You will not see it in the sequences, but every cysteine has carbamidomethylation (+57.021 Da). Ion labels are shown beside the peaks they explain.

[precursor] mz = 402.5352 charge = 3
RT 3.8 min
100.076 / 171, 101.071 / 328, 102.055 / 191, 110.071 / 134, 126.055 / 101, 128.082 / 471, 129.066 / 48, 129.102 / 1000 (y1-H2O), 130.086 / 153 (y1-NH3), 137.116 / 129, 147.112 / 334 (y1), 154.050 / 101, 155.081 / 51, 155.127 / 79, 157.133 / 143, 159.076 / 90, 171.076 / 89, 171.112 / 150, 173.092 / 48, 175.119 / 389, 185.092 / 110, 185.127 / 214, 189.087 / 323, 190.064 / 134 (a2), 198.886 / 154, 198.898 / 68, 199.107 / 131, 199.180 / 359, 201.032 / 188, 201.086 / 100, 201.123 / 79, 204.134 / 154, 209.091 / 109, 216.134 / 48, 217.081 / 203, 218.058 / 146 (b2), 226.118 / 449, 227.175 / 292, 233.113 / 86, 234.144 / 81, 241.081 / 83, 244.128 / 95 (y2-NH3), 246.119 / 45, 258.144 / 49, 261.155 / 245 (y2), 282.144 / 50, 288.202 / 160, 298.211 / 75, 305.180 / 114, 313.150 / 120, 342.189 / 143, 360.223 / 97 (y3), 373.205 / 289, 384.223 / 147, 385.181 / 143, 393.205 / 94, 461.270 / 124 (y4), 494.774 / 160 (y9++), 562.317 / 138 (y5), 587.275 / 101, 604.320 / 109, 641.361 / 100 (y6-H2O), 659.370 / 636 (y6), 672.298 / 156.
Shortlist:
  GCSNKPTTVNK 99%
Molecular formula: C48H84N16O18S
Calculated mass: 1204.5870 Da
Precursor mass error: -2.7 ppm
Explained intensity: 30%
Cleavages seen: 7 of 10
Order taken from the database: G1-C2, S3-K5

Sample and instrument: Species: Homo sapiens. Experimental condition: strain: HEK293; material: cells; extract: total proteome; method: SILAC labelling; fraction: 04. Protein digestion was performed with trypsin. Tandem mass spectra were obtained by HCD.